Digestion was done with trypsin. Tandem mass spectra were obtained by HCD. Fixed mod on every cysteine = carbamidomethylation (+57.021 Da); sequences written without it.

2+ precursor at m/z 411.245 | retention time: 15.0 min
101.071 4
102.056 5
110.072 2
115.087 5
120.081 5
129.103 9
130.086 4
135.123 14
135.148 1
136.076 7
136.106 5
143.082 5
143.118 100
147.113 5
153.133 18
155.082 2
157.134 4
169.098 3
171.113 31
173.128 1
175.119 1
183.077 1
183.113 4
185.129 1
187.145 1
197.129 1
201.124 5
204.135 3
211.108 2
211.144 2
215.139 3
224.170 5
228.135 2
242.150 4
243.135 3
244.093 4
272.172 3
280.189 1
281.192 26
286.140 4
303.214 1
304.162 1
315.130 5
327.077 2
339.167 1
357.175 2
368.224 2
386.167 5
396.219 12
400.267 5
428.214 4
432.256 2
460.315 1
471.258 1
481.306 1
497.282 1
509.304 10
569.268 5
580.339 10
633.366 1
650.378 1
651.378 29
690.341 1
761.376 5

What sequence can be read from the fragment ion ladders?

The precursor is at m/z 411.245, its charge is 2+, and its neutral mass is 820.475 Da.

y series, reading in from the C-terminus, initial value water plus a proton (19.018):
y1 153.133: +134.115 = K(+6.02)
y2 224.170: +71.037 = A
y3 281.192: +57.022 = G
y4 396.219: +115.027 = D
y5 509.304: +113.085 = L/I
y6 580.339: +71.035 = A
y7 651.378: +71.039 = A
Delta (MH+ - last y): 170.10 = perhaps A + V, or G + L/I (order unknown)

b series, reading in from the N-terminus, initial value a proton (1.007):
b2 171.113: +170.106 = perhaps A + V, or G + L/I (order unknown)
b3 242.150: +71.037 = A

So far the sequence reads (170.106 Da)AALDGAK(+6), with masses in place of the unread parts. Mass does not tell L from I, so L stands for either.

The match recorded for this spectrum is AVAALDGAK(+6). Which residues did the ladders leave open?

170.106 = AV (calculated 170.106)
Total: 820.475 Da calculated, 820.475 Da from the precursor.

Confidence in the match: 99%
Peaks accounted for:
143.118 a2
171.113 b2
651.378 y7
281.192 y3
153.133 y1
135.123 y1-H2O
396.219 y4
509.304 y5
580.339 y6
136.106 y1-NH3
224.170 y2
115.087 AA-CO internal
143.082 AA internal
242.150 b3
286.140 LDG internal
244.093 DGA internal
157.134 AL-CO internal
357.175 ALDG internal
185.129 AL internal
633.366 y7-H2O